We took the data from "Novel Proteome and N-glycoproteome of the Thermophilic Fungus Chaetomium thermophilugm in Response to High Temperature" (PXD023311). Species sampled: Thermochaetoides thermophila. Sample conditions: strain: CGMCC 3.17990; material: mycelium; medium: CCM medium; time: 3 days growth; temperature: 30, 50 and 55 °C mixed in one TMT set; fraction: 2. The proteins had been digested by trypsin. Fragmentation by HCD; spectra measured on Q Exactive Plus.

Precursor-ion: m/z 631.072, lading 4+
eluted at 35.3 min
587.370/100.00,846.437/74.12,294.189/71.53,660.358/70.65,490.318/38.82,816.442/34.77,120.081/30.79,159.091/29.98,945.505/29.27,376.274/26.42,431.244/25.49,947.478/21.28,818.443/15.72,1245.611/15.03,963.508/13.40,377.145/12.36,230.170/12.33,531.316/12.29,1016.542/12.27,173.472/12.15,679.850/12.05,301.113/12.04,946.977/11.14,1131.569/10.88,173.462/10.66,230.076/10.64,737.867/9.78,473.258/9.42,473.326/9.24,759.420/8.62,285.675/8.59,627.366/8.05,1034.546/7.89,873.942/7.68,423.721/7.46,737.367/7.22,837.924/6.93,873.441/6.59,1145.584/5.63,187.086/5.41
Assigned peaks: y1+ +K[TMT6plex] = 376.274, y2+ +N = 490.318, y3+ +P = 587.370, y3++ = 294.189, y5+ +GD = 759.420, y6+ +G = 816.442, y7+ +F = 963.508, y8+ +A = 1034.546, b3+ +[TMT6plex]-MGL = 531.316, b4+ +E = 660.358, b5+ +W = 846.437, b6+ +V = 945.505, b7+ +A = 1016.542, b8+ +D = 1131.569, b9+ +N = 1245.611, y3-NH3++ = 285.675, y9-H2O+ = 1145.584, a5+ = 818.443, DN internal = 230.076, ADN internal = 301.113, FGGD internal = 377.145, immonium F = 120.081, immonium W = 159.091, cleaved tag = 230.170
Candidates:
  [TMT6plex]-MGLEWVADNIEAFGGDPNK[TMT6plex]	0.99
Theoretical neutral mass: 2520.2725 Da; Matched intensity: 80%; Protein: Carboxylic ester hydrolase (CTHT_0020750, G0S3E7); Organism: Chaetomium thermophilum; Residues the ladder does not order: M1-L3, I10-E11, G15-D16